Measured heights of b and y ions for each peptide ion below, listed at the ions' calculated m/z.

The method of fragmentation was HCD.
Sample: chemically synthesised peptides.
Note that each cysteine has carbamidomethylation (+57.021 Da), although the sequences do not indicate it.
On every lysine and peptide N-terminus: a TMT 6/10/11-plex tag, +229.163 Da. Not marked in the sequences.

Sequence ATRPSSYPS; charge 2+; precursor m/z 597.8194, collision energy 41
m/z = 203.103 intensity = 100.0 annotation = y2
m/z = 415.240 intensity = 18.0 annotation = b6++
m/z = 496.772 intensity = 16.0 annotation = b7++
m/z = 301.207 intensity = 15.0 annotation = b1
m/z = 402.255 intensity = 12.0 annotation = b2
m/z = 829.473 intensity = 12.0 annotation = b6
m/z = 894.432 intensity = 12.0 annotation = y8
m/z = 992.536 intensity = 12.0 annotation = b7
m/z = 545.298 intensity = 8.0 annotation = b8++
m/z = 558.356 intensity = 8.0 annotation = b3
m/z = 637.283 intensity = 7.0 annotation = y6
m/z = 793.384 intensity = 6.0 annotation = y7
m/z = 366.166 intensity = 3.0 annotation = y3
m/z = 371.724 intensity = 3.0 annotation = b5++
m/z = 328.208 intensity = 2.0 annotation = b4++
m/z = 742.441 intensity = 2.0 annotation = b5

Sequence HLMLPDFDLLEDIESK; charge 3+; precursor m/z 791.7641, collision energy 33
m/z = 599.810 intensity = 100.0 annotation = b8++
m/z = 724.438 intensity = 87.0 annotation = b4
m/z = 592.350 intensity = 60.0 annotation = y3
m/z = 463.308 intensity = 48.0 annotation = y2
m/z = 611.354 intensity = 40.0 annotation = b3
m/z = 949.504 intensity = 35.0 annotation = y6
m/z = 820.461 intensity = 31.0 annotation = y5
m/z = 376.276 intensity = 27.0 annotation = y1
m/z = 1198.613 intensity = 24.0 annotation = b8
m/z = 705.434 intensity = 23.0 annotation = y4
m/z = 656.352 intensity = 17.0 annotation = b9++
m/z = 480.313 intensity = 14.0 annotation = b2
m/z = 468.762 intensity = 9.0 annotation = b6++
m/z = 936.517 intensity = 9.0 annotation = b6
m/z = 1062.588 intensity = 9.0 annotation = y7
m/z = 1311.697 intensity = 8.0 annotation = b9
m/z = 367.229 intensity = 7.0 annotation = b1
m/z = 362.723 intensity = 6.0 annotation = b4++
m/z = 306.180 intensity = 3.0 annotation = b3++
m/z = 834.929 intensity = 3.0 annotation = b12++
m/z = 1083.586 intensity = 3.0 annotation = b7
m/z = 712.894 intensity = 2.0 annotation = b10++

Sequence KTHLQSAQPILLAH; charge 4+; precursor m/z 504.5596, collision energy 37
m/z = 156.077 intensity = 100.0 annotation = y1
m/z = 413.271 intensity = 70.0 annotation = b3++
m/z = 469.813 intensity = 46.0 annotation = b4++
m/z = 612.877 intensity = 37.0 annotation = b7++
m/z = 533.842 intensity = 35.0 annotation = b5++
m/z = 577.358 intensity = 30.0 annotation = b6++
m/z = 663.419 intensity = 26.0 annotation = y6
m/z = 227.114 intensity = 25.0 annotation = y2
m/z = 385.241 intensity = 22.0 annotation = b6+++
m/z = 453.282 intensity = 22.0 annotation = y4
m/z = 676.906 intensity = 20.0 annotation = b8++
m/z = 356.231 intensity = 17.0 annotation = b5+++
m/z = 340.198 intensity = 14.0 annotation = y3
m/z = 332.213 intensity = 9.0 annotation = y6++
m/z = 566.366 intensity = 8.0 annotation = y5
m/z = 451.607 intensity = 6.0 annotation = b8+++
m/z = 344.742 intensity = 5.0 annotation = b2++
m/z = 408.920 intensity = 5.0 annotation = b7+++
m/z = 313.544 intensity = 3.0 annotation = b4+++
m/z = 825.535 intensity = 3.0 annotation = b3

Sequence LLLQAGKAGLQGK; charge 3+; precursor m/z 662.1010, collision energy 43
m/z = 343.254 intensity = 100.0 annotation = b1
m/z = 456.338 intensity = 70.0 annotation = b2
m/z = 569.422 intensity = 32.0 annotation = b3
m/z = 433.297 intensity = 24.0 annotation = y2
m/z = 697.481 intensity = 24.0 annotation = b4
m/z = 731.461 intensity = 21.0 annotation = y5
m/z = 561.356 intensity = 17.0 annotation = y3
m/z = 802.498 intensity = 16.0 annotation = y6
m/z = 376.276 intensity = 13.0 annotation = y1
m/z = 768.518 intensity = 9.0 annotation = b5
m/z = 825.540 intensity = 9.0 annotation = b6
m/z = 674.440 intensity = 7.0 annotation = y4
m/z = 644.411 intensity = 5.0 annotation = y9++
m/z = 764.982 intensity = 5.0 annotation = y11++
m/z = 591.902 intensity = 4.0 annotation = b7++
m/z = 655.932 intensity = 4.0 annotation = b9++
m/z = 608.893 intensity = 3.0 annotation = y8++
m/z = 821.524 intensity = 3.0 annotation = y12++
m/z = 1216.778 intensity = 3.0 annotation = y8
m/z = 580.382 intensity = 2.0 annotation = y7++
m/z = 627.421 intensity = 2.0 annotation = b8++
m/z = 708.440 intensity = 2.0 annotation = y10++
m/z = 1287.815 intensity = 2.0 annotation = y9

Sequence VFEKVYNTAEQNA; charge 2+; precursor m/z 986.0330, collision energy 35
m/z = 329.239 intensity = 100.0 annotation = b1
m/z = 669.895 intensity = 97.0 annotation = b7++
m/z = 720.419 intensity = 92.0 annotation = b8++
m/z = 820.458 intensity = 92.0 annotation = b10++
m/z = 755.937 intensity = 65.0 annotation = b9++
m/z = 612.873 intensity = 43.0 annotation = b6++
m/z = 605.350 intensity = 40.0 annotation = b3
m/z = 962.608 intensity = 35.0 annotation = b4
m/z = 884.488 intensity = 33.0 annotation = b11++
m/z = 476.307 intensity = 29.0 annotation = b2
m/z = 1061.676 intensity = 24.0 annotation = b5
m/z = 204.098 intensity = 20.0 annotation = y2
m/z = 1338.782 intensity = 16.0 annotation = b7
m/z = 332.156 intensity = 13.0 annotation = y3
m/z = 941.509 intensity = 12.0 annotation = b12++
m/z = 1224.739 intensity = 12.0 annotation = b6
m/z = 1439.830 intensity = 7.0 annotation = b8
m/z = 1510.867 intensity = 4.0 annotation = b9
m/z = 1639.910 intensity = 4.0 annotation = b10
m/z = 461.199 intensity = 2.0 annotation = y4
m/z = 633.284 intensity = 2.0 annotation = y6
m/z = 1642.827 intensity = 2.0 annotation = y12

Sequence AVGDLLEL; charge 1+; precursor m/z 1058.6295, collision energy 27
m/z = 572.324 intensity = 100.0 annotation = b4
m/z = 927.535 intensity = 83.0 annotation = b7
m/z = 798.492 intensity = 79.0 annotation = b6
m/z = 685.408 intensity = 59.0 annotation = b5
m/z = 400.276 intensity = 40.0 annotation = b2
m/z = 301.207 intensity = 23.0 annotation = b1
m/z = 457.297 intensity = 10.0 annotation = b3
m/z = 758.429 intensity = 5.0 annotation = y7

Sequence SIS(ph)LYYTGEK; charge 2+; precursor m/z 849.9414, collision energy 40
m/z = 317.202 intensity = 100.0 annotation = b1
m/z = 376.276 intensity = 60.0 annotation = y1
m/z = 562.340 intensity = 37.0 annotation = y3
m/z = 663.387 intensity = 37.0 annotation = y4
m/z = 430.286 intensity = 30.0 annotation = b2
m/z = 826.451 intensity = 22.0 annotation = y5
m/z = 505.318 intensity = 12.0 annotation = y2
m/z = 989.514 intensity = 12.0 annotation = y6
m/z = 1102.598 intensity = 4.0 annotation = y7

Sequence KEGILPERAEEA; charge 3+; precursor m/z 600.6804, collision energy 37
m/z = 500.334 intensity = 100.0 annotation = b5++
m/z = 443.792 intensity = 85.0 annotation = b4++
m/z = 387.250 intensity = 62.0 annotation = b3++
m/z = 358.739 intensity = 49.0 annotation = b2++
m/z = 801.374 intensity = 40.0 annotation = y7
m/z = 613.381 intensity = 26.0 annotation = b7++
m/z = 575.278 intensity = 19.0 annotation = y5
m/z = 294.218 intensity = 16.0 annotation = b1++
m/z = 1084.563 intensity = 13.0 annotation = y10
m/z = 914.458 intensity = 12.0 annotation = y8
m/z = 999.660 intensity = 9.0 annotation = b5
m/z = 886.576 intensity = 8.0 annotation = b4
m/z = 1213.606 intensity = 7.0 annotation = y11
m/z = 219.098 intensity = 4.0 annotation = y2
m/z = 401.190 intensity = 4.0 annotation = y7++
m/z = 548.860 intensity = 4.0 annotation = b6++
m/z = 587.428 intensity = 4.0 annotation = b1
m/z = 773.492 intensity = 4.0 annotation = b3
m/z = 704.321 intensity = 3.0 annotation = y6
m/z = 1027.542 intensity = 3.0 annotation = y9
m/z = 716.471 intensity = 2.0 annotation = b2

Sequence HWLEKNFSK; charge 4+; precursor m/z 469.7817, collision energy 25
m/z = 463.308 intensity = 100.0 annotation = y2
m/z = 605.863 intensity = 99.0 annotation = y6++
m/z = 422.917 intensity = 75.0 annotation = b6+++
m/z = 541.342 intensity = 56.0 annotation = y5++
m/z = 384.903 intensity = 54.0 annotation = b5+++
m/z = 367.229 intensity = 50.0 annotation = b1
m/z = 471.940 intensity = 39.0 annotation = b7+++
m/z = 277.158 intensity = 37.0 annotation = b2++
m/z = 633.872 intensity = 36.0 annotation = b6++
m/z = 553.308 intensity = 34.0 annotation = b2
m/z = 398.221 intensity = 32.0 annotation = b4++
m/z = 376.276 intensity = 31.0 annotation = y1
m/z = 333.700 intensity = 26.0 annotation = b3++
m/z = 610.376 intensity = 24.0 annotation = y3
m/z = 662.405 intensity = 24.0 annotation = y7++
m/z = 576.850 intensity = 23.0 annotation = b5++
m/z = 724.419 intensity = 22.0 annotation = y4
m/z = 500.950 intensity = 11.0 annotation = b8+++
m/z = 666.393 intensity = 7.0 annotation = b3
m/z = 305.692 intensity = 6.0 annotation = y3++
m/z = 707.406 intensity = 6.0 annotation = b7++
m/z = 503.966 intensity = 4.0 annotation = y8+++
m/z = 232.158 intensity = 3.0 annotation = y2++
m/z = 184.118 intensity = 2.0 annotation = b1++
m/z = 362.713 intensity = 2.0 annotation = y4++
m/z = 755.445 intensity = 2.0 annotation = y8++
m/z = 795.435 intensity = 2.0 annotation = b4
m/z = 441.939 intensity = 1.0 annotation = y7+++

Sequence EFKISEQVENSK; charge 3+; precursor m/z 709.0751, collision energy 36
m/z = 660.882 intensity = 100.0 annotation = b7++
m/z = 706.393 intensity = 68.0 annotation = y4
m/z = 596.853 intensity = 60.0 annotation = b6++
m/z = 577.351 intensity = 56.0 annotation = y3
m/z = 463.308 intensity = 36.0 annotation = y2
m/z = 710.416 intensity = 36.0 annotation = b8++
m/z = 805.462 intensity = 36.0 annotation = y5
m/z = 359.213 intensity = 32.0 annotation = b1
m/z = 432.273 intensity = 32.0 annotation = b3++
m/z = 774.937 intensity = 32.0 annotation = b9++
m/z = 376.276 intensity = 28.0 annotation = y1
m/z = 488.815 intensity = 28.0 annotation = b4++
m/z = 532.331 intensity = 24.0 annotation = b5++
m/z = 1149.595 intensity = 20.0 annotation = y8
m/z = 831.959 intensity = 16.0 annotation = b10++
m/z = 884.006 intensity = 16.0 annotation = y11++
m/z = 933.520 intensity = 16.0 annotation = y6
m/z = 506.281 intensity = 12.0 annotation = b2
m/z = 1262.679 intensity = 12.0 annotation = y9
m/z = 810.472 intensity = 8.0 annotation = y10++
m/z = 863.539 intensity = 8.0 annotation = b3
m/z = 875.475 intensity = 8.0 annotation = b11++
m/z = 1062.563 intensity = 8.0 annotation = y7
m/z = 1192.698 intensity = 8.0 annotation = b6
m/z = 1320.756 intensity = 8.0 annotation = b7

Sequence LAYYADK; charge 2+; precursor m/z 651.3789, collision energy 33
m/z = 376.276 intensity = 100.0 annotation = y1
m/z = 343.254 intensity = 60.0 annotation = b1
m/z = 414.291 intensity = 55.0 annotation = b2
m/z = 577.355 intensity = 38.0 annotation = b3
m/z = 959.504 intensity = 37.0 annotation = y6
m/z = 725.403 intensity = 34.0 annotation = y4
m/z = 926.482 intensity = 33.0 annotation = b6
m/z = 888.466 intensity = 27.0 annotation = y5
m/z = 562.340 intensity = 26.0 annotation = y3
m/z = 740.418 intensity = 21.0 annotation = b4
m/z = 491.303 intensity = 17.0 annotation = y2
m/z = 811.455 intensity = 10.0 annotation = b5

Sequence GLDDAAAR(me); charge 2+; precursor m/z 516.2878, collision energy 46
m/z = 189.135 intensity = 100.0 annotation = y1
m/z = 630.330 intensity = 89.0 annotation = b4
m/z = 402.246 intensity = 53.0 annotation = y4
m/z = 701.367 intensity = 38.0 annotation = b5
m/z = 517.273 intensity = 26.0 annotation = y5
m/z = 515.303 intensity = 23.0 annotation = b3
m/z = 287.192 intensity = 18.0 annotation = b1
m/z = 772.404 intensity = 14.0 annotation = b6
m/z = 400.276 intensity = 10.0 annotation = b2
m/z = 260.172 intensity = 6.0 annotation = y2
m/z = 331.209 intensity = 5.0 annotation = y3
m/z = 745.384 intensity = 4.0 annotation = y7